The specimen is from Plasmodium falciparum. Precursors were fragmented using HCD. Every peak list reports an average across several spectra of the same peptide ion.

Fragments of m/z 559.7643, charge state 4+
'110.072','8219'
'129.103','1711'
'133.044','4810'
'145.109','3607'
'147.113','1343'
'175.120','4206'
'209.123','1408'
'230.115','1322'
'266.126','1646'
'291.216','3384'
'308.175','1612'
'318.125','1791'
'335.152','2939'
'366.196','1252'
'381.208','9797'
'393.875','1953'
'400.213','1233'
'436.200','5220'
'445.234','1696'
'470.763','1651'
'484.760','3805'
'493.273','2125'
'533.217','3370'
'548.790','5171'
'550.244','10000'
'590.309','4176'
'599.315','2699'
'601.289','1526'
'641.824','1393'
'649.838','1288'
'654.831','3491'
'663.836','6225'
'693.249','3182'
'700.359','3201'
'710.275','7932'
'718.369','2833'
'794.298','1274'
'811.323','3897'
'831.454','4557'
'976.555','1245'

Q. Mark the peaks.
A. 110.072: immonium H; 133.044: immonium C(cam); 145.109: whole tag; 175.120: y1; 230.115: internal QT; 266.126: internal HQ; 308.175: b1; 318.125: y2-NH3; 335.152: y2; 366.196: b8+++; 436.200: y3; 445.234: b2; 484.760: b7++; 533.217: y4-NH3; 548.790: b8++; 550.244: y4; 590.309: b9-H2O++; 599.315: b9++; 601.289: b4-H2O; 654.831: b10-H2O++; 663.836: b10++; 693.249: y5-NH3; 700.359: b5-H2O; 710.275: y5; 718.369: b5; 794.298: y6-NH3; 811.323: y6; 831.454: b6

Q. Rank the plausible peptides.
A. [iTRAQ4plex]-YHSSVLHQTEVTC[Carbamidomethyl]NTC[Carbamidomethyl]R
How sure: 0.99
Lower-ranked matches: none in contention

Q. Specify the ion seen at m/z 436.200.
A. The peak at m/z 436.200 comes from y3, that is, the last 3 residues (TCR), charge 1+.

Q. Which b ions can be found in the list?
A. b1, b2, b5, b6, b7, b8, b9 and b10.